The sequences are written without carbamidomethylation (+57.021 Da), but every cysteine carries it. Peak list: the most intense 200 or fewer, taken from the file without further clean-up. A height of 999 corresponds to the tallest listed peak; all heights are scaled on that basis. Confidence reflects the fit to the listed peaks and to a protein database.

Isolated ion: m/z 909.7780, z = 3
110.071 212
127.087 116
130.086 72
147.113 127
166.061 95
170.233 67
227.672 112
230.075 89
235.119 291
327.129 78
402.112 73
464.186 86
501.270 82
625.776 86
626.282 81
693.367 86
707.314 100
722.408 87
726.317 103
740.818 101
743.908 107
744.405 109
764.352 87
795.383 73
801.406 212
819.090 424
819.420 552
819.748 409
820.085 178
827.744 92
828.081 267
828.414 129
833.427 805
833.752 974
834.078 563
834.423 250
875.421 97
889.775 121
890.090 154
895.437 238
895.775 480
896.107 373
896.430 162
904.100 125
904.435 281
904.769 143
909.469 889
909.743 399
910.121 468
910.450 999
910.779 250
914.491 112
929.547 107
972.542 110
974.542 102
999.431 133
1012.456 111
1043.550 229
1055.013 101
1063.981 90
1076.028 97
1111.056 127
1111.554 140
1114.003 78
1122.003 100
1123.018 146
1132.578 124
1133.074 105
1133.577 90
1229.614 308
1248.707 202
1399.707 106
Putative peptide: NDPHLCDFIETHYLNEQVK(+43.01)AIK 0.30
Measured neutral mass: 2726.312 Da
Identified fragments:
ion	m/z
imm H	110.071
y1-NH3	130.086
y1	147.113
b2	230.075
b3	327.129
b4	464.186
y11++	693.367
y12++	743.908
y12++ iso1	744.405
prec-NH3+++	904.100
prec-NH3+++ iso1	904.435
prec-NH3+++ iso2	904.769
y8	972.542
b17++	1063.981
y17++	1076.028
y18++	1132.578
y18++ iso1	1133.074
y18++ iso2	1133.577
y10	1248.707

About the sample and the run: The sample is from Homo sapiens. Conditions of this sample: material: colon biopsy tissue; clinical group: severe ulcerative colitis; treatment: none (no infliximab history). The protease here was trypsin. Spectra were recorded on Orbitrap Exploris 480 using HCD fragmentation.